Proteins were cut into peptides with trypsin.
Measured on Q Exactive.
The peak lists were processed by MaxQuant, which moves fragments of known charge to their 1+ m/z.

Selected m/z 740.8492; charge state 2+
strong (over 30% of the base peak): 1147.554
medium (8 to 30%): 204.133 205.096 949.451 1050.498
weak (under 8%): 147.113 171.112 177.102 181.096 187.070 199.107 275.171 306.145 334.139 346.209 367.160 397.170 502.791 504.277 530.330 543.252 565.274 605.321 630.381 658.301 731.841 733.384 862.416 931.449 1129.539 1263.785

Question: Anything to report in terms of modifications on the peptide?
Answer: None to report.

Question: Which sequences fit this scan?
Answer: FGEPTSEQTGTAAGK
Reliability: almost certain

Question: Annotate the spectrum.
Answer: 147.113 -> y1, 171.112 -> internal-PT-CO, 177.102 -> a2, 181.096 -> internal-PT-H2O, 187.070 -> internal-GE, 199.107 -> internal-PT, 204.133 -> y2, 205.096 -> b2, 275.171 -> y3, 306.145 -> a3, 334.139 -> b3, 346.209 -> y4, 504.277 -> y6, 565.274 -> y12-H2O 2+, 605.321 -> y7, 658.301 -> y14-H2O 2+, 731.841 -> prec-H2O 2+, 733.384 -> y8, 862.416 -> y9, 931.449 -> y10-H2O, 949.451 -> y10, 1050.498 -> y11, 1129.539 -> y12-H2O, 1147.554 -> y12

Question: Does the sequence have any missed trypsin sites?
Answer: Count: 0.